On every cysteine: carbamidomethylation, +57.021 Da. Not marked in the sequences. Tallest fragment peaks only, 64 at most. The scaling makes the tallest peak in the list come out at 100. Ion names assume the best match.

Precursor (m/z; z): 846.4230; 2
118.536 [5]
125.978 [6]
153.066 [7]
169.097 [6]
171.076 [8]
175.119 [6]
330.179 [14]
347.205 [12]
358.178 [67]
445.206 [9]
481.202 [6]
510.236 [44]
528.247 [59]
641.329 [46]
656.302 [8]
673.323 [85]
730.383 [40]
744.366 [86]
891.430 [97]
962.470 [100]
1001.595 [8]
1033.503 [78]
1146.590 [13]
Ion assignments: y1 (175.119), y3 (347.205), y6 (673.323), y7 (744.366), y8 (891.430), y9 (962.470), y10 (1033.503), y11 (1146.590), b3 (358.178), b4 (445.206), b7 (730.383), y6-17 (656.302), b5-18 (528.247), b6-18 (641.329), a3 (330.179), int AP (169.097)
Match: (pyro)-QFVSTLAAFAPNDTAR
Chance of being right: 99%
Molecular formula: C76H114N20O24 | Precursor mass error: -0.0 ppm | Bonds covered: 10 of 15 | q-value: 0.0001 | Organism: Verticillium dahliae | Neutral mass: 1690.831 Da

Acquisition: The material is from Verticillium dahliae JR2. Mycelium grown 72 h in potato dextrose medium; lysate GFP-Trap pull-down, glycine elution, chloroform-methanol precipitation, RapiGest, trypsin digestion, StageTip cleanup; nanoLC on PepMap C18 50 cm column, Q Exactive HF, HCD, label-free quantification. The sample: strain: JR2; material: mycelium; medium: potato dextrose medium; time: 72 h growth; extract: GFP-Trap affinity pull-down. The digest was prepared with trypsin. These spectra were measured on Q Exactive HF. The software merged each recognised isotope cluster into one peak at charge 1.